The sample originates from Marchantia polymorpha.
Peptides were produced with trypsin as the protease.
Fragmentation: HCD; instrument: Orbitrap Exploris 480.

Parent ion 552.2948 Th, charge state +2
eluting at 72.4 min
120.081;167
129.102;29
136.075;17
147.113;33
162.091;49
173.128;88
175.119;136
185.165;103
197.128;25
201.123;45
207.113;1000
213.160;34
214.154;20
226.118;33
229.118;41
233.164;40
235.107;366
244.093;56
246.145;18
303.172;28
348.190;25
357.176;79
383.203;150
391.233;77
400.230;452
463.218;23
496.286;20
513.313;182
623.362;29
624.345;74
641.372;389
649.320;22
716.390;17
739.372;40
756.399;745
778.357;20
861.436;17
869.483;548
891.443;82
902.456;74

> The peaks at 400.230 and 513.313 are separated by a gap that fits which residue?
Difference 113.083, in line with leucine or isoleucine (L/I) (residue mass 113.084).

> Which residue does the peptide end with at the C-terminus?
Arginine, symbol R.

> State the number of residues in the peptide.
It has 9 residues.

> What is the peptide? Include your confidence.
SFIDQLPQR
Estimated confidence: 0.99

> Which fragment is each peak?
immonium F (120.081), y1 (175.119), ID-CO internal (201.123), a2 (207.113), PQ internal (226.118), ID internal (229.118), b2 (235.107), DQ internal (244.093), b3 (348.190), IDQ internal (357.176), y3-NH3 (383.203), y3 (400.230), b4 (463.218), y4-NH3 (496.286), y4 (513.313), y5-NH3 (624.345), y5 (641.372), y6-NH3 (739.372), y6 (756.399), y7 (869.483)